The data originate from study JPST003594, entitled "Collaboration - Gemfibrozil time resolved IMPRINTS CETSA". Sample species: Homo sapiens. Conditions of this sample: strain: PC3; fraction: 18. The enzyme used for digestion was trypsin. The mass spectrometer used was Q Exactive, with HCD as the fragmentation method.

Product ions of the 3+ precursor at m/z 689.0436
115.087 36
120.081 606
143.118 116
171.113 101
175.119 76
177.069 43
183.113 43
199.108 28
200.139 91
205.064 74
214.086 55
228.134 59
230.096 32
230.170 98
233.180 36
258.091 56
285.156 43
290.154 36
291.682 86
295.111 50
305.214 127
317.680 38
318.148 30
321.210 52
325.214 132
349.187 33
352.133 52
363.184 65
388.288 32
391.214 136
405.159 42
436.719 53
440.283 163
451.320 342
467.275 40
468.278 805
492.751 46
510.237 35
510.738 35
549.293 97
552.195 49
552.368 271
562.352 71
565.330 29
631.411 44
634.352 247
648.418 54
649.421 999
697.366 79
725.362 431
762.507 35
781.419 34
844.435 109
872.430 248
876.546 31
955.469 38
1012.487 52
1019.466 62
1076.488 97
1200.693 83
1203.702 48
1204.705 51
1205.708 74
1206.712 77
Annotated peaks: immonium F 120.081, int. GI-28 143.118, int. GI 171.113, int. M(+15.99)G-28 177.069, int. PT 199.108, int. IN-28 200.139, int. M(+15.99)G 205.064, int. IN 228.134, int. PC(+57.02)-28 230.096, int. PC(+57.02) 258.091, int. GIN 285.156, int. FM(+15.99) 295.111, whole tag 305.214, int. M(+15.99)GI 318.148, y3^2 325.214, int. FM(+15.99)G 352.133, int. PC(+57.02)F 405.159, a1 440.283, y1 451.320, b1 468.278, int. PC(+57.02)FM(+15.99) 552.195, y2 552.368, b2 565.330, y3-18 631.411, y3 649.421, a3 697.366, b3 725.362, y4 762.507, a4 844.435, b4 872.430, y5 876.546, b5-64 955.469, b6-64 1012.487, b5 1019.466, b6 1076.488
Top hit: (+304.21)-YPC(+57.02)FM(+15.99)GINIPTK(+304.21)
Estimated confidence: firm
Modifications: a TMTpro tag on the N-terminus, carbamidomethylation on C3, oxidation on M5 and a TMTpro tag on K12 | Precursor mass error: +2.7 ppm | Matched intensity: 75% | Bond coverage: 11 of 11 | Source protein: Amidophosphoribosyltransferase (PPAT, Q06203) | Protein positions: 424-435 | Organism: Homo sapiens | Order taken from the database: none